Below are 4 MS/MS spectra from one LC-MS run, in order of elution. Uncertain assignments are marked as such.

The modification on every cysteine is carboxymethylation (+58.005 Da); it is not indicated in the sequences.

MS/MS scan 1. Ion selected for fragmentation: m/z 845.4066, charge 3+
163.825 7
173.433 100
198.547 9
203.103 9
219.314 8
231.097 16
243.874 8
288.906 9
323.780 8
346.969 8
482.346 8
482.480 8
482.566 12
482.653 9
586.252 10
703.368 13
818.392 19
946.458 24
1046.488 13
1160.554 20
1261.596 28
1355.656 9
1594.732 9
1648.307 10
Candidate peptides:
1. TEIDKPSQM[Oxidation]QVTDVQDNS[Formyl]ISVR (confidence 0.15)
2. TEIDKPSQM[Oxidation]QVTDVQDNSIS[Formyl]VR (confidence 0.15)
3. TEIDKP[Oxidation]SQMQVTDVQDNS[Formyl]ISVR (confidence 0.05)
Peak labels (top candidate): 703.368 y6, 818.392 y7, 946.458 y8, 1160.554 y10, 1261.596 y11, 231.097 b2, 1046.488 b9, 203.103 a2

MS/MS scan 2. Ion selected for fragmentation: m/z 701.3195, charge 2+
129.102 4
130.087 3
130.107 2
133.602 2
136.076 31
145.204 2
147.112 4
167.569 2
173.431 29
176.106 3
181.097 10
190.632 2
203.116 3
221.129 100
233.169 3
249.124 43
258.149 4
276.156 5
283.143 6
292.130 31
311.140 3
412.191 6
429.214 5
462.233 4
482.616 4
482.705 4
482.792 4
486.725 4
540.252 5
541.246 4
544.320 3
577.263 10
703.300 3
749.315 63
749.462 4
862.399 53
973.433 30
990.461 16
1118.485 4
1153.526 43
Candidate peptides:
1. TFYQIGDS[Formyl]WEK (confidence 0.90)
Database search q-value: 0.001 | Protein: Fibronectin (Fn1, P11276) | Protein positions: 568-578
Peak labels: 147.112 y1, 276.156 y2, 462.233 y3, 577.263 y4, 749.315 y6, 862.399 y7, 990.461 y8, 1153.526 y9, 249.124 b2, 412.191 b3, 540.252 b4, 129.102 y1-H2O, 130.087 y1-NH3, 258.149 y2-H2O, 973.433 y8-NH3, 486.725 y8-H2O 2+, 221.129 a2, 283.143 FY-CO internal, 292.130 YQ internal, 311.140 FY internal, 136.076 Imm-Y

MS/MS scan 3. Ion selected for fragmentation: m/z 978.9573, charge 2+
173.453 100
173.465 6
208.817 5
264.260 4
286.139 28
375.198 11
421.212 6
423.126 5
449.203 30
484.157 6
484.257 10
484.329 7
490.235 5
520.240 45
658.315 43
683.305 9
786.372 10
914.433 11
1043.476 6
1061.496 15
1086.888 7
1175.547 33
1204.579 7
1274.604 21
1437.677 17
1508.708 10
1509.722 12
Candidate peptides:
1. [Formyl]-SLGYAYVNFQQPADAER (confidence 0.85)
2. S[Formyl]LGYAYVNFQQPADAER (confidence 0.05)
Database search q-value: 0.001
Peak labels (top candidate): 375.198 y3, 658.315 y6, 786.372 y7, 914.433 y8, 1061.496 y9, 1175.547 y10, 1274.604 y11, 1437.677 y12, 1508.708 y13, 286.139 b3, 449.203 b4, 520.240 b5, 683.305 b6, 1043.476 b9, 1509.722 y13 iso1

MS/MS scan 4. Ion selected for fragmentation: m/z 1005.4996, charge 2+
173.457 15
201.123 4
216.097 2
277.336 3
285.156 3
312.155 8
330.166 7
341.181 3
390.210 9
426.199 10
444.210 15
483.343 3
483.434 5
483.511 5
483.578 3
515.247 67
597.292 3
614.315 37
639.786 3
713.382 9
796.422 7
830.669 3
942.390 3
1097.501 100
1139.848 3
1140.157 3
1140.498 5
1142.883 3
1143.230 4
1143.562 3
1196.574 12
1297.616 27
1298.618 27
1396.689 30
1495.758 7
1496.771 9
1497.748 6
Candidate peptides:
1. [Formyl]-TVTNAVVTVPAYFNDSQR (confidence 0.70)
2. TVT[Formyl]NAVVTVPAYFNDSQR (confidence 0.20)
Protein: Heat shock cognate 71 kDa protein (Hspa8, P63017) | Protein positions: 138-155
Peak labels (top candidate): 390.210 y3, 1097.501 y9, 1196.574 y10, 1297.616 y11, 1396.689 y12, 1495.758 y13, 330.166 b3, 444.210 b4, 515.247 b5, 614.315 b6, 713.382 b7, 312.155 b3-H2O, 426.199 b4-H2O, 597.292 b6-NH3, 796.422 b8-H2O, 201.123 a2, 216.097 TN internal, 285.156 NAV internal, 1298.618 y11 iso1, 1496.771 y13 iso1

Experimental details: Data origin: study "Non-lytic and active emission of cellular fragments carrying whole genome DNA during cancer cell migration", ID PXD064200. The sample was obtained from Mus musculus. The study characterises large non-lytic cellular fragments, termed motile vesicles (MoVes), released by migrating cancer cells, and asks whether they carry genomic DNA and distinct proteins. Vesicle proteins isolated from the conditioned medium of mouse 4T1 breast cancer cells were profiled by LC-MS/MS. Only one run is deposited here, so no comparisons are supported. EV proteins from 200 ml conditioned medium; 20 µg in-gel stacking, DTT reduction, alkylation, trypsin; C18 nanoLC 3 h gradient; Orbitrap Fusion DDA, MS1 120k, HCD 15k, top speed. For digestion, trypsin was used. Data acquired on Orbitrap Fusion.